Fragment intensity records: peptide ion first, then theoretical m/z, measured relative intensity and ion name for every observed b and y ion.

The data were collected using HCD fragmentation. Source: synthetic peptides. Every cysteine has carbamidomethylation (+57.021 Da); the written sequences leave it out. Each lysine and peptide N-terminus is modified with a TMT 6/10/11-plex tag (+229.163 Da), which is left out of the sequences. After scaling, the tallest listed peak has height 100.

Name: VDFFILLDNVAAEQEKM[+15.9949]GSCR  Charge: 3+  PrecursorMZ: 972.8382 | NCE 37
175.119	14	y1
329.239	25	b1
335.150	6	y2
422.182	4	y3
444.266	81	b2
479.203	18	y4
492.252	3	y6^2+
591.334	44	b3
620.802	2	y8^2+
626.238	1	y5
720.842	1	y10^2+
738.402	94	b4
756.361	2	y11^2+
851.486	100	b5
862.917	4	y13^2+
964.570	56	b6
1033.514	1	y16^2+
1077.655	13	b7
1112.539	1	y7
1146.138	2	b16^2+
1192.682	28	b8
1240.598	2	y8
1294.638	1	y20^2+
1306.724	13	b9
1369.640	2	y9
1371.698	1	b20^2+
1405.793	5	b10
1440.677	2	y10
1476.830	3	b11
1511.714	3	y11
1676.910	2	b13

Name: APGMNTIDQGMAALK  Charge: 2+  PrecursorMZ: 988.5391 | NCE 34
301.207	100	b1
376.276	60	y1
398.260	4	b2
455.282	6	b3
489.360	33	y2
560.397	34	y3
586.322	12	b4
631.434	27	y4
700.365	15	b5
762.474	12	y5
801.413	15	b6
819.496	37	y6
838.439	44	y14^2+
914.497	14	b7
947.555	51	y7
1029.524	39	b8
1062.582	36	y8
1157.582	10	b9
1175.666	12	y9
1214.604	6	b10
1276.713	9	y10
1345.644	10	b11
1390.756	7	y11
1416.681	8	b12
1487.718	9	b13
1521.797	3	y12
1600.802	7	b14
1675.871	24	y14

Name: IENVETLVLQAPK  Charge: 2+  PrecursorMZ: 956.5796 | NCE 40
343.254	31	b1
376.276	43	y1
472.297	33	b2
473.328	100	y2
544.366	20	y3
586.340	45	b3
672.424	7	y4
685.408	26	b4
785.508	10	y5
814.451	41	b5
884.577	4	y6
915.498	44	b6
1028.583	30	b7
1127.651	27	b8
1240.735	7	b9
1368.794	3	b10

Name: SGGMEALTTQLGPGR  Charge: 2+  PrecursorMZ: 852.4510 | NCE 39
175.119	54	y1
317.202	39	b1
329.193	28	y3
374.224	19	b2
386.215	47	y4
431.245	35	b3
499.299	25	y5
562.286	30	b4
627.357	15	y6
691.328	80	b5
728.405	20	y7
762.365	100	b6
829.453	24	y8
875.449	55	b7
942.537	15	y9
976.497	25	b8
1013.574	35	y10
1077.545	12	b9
1142.616	13	y11
1205.603	15	b10
1273.657	7	y12
1330.678	6	y13
1387.700	14	y14

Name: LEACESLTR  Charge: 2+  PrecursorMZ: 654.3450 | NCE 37
175.119	100	y1
276.167	46	y2
343.254	36	b1
389.251	7	y3
472.297	47	b2
476.283	50	y4
543.334	36	b3
605.325	7	y5
703.365	33	b4
765.356	10	y6
832.407	47	b5
836.393	43	y7
919.439	58	b6
965.436	43	y8
1133.571	25	b8

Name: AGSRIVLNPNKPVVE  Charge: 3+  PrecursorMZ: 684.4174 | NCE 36
148.060	17	y1
247.129	48	y2
301.185	35	b4^2+
357.727	9	b5^2+
358.229	6	b2
407.261	20	b6^2+
443.250	70	y4
445.261	7	b3
463.803	22	b7^2+
506.305	26	y7^2+
520.824	100	b8^2+
569.351	70	b9^2+
601.362	6	b4
714.446	7	b5
725.945	17	y11^2+
800.508	28	y5
803.996	6	y12^2+
805.001	39	b11^2+
813.514	6	b6
876.022	20	y14^2+
903.062	9	b13^2+
914.551	9	y6
926.598	11	b7
1011.604	52	y7
1040.641	31	b8
1125.646	9	y8
1238.731	4	y9
1251.737	7	b10
1450.883	4	y11

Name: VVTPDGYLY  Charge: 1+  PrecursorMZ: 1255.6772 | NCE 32
295.165	2	y2
329.239	60	b1
428.307	78	b2
529.355	100	b3
727.330	17	y6
741.434	60	b5
798.456	19	b6
828.377	6	y7
961.519	38	b7
1074.603	19	b8